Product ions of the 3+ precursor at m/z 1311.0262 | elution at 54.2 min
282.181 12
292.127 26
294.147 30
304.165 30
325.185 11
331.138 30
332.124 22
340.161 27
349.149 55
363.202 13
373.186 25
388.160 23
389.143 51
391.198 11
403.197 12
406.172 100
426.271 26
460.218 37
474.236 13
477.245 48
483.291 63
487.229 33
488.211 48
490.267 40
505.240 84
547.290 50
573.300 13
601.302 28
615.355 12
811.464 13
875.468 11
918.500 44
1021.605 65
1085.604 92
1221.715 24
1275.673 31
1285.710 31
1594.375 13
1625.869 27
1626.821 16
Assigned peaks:
mz,ion
294.147,y2
490.267,y4
547.290,y5
875.468,y8
1085.604,y10
1285.710,y12
349.149,b3
406.172,b4
505.240,b5
426.271,y4-CH4SO
483.291,y5-CH4SO
811.464,y8-CH4SO
1021.605,y10-CH4SO
1221.715,y12-CH4SO
331.138,b3-H2O
332.124,b3-NH3
388.160,b4-H2O
389.143,b4-NH3
487.229,b5-H2O
488.211,b5-NH3
601.302,b6-NH3
477.245,a5
282.181,internal-PLA
292.127,internal-SFG
304.165,internal-FGV
325.185,internal-PLN
340.161,internal-PNQ
391.198,internal-SFGV
Possible peptides:
#1 NSFGVIPSTPLAIHTPLM[+15.9949]PNQSIDVSLPLNTLGPVM[+15.9949]K: very likely, 90%
Modifications: oxidation on M18 and oxidation on M36; Elemental formula: C176H288N44O53S2; Explained intensity: 81%; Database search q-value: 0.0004; Protein match: AP-2 complex subunit beta (AP2B1, P63010); Taxon: Homo sapiens; Neutral mass: 3930.057 Da; Order taken from the database: N1-F3, I6-V25, S26-L27, P28-L29, N30-L32, P34-V35, M36-K37

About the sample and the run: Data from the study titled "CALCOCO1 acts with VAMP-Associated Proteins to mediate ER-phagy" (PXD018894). The sample was sourced from Homo sapiens. Sample conditions: strain: Flp-In T-REx HEK293; material: cell lysate; genotype: stable expression of EGFP-CALCOCO1; treatment: bait: EGFP-CALCOCO1; extract: GFP immunoprecipitate. Proteolysis was carried out with trypsin. Instrument and fragmentation method: Q Exactive, HCD.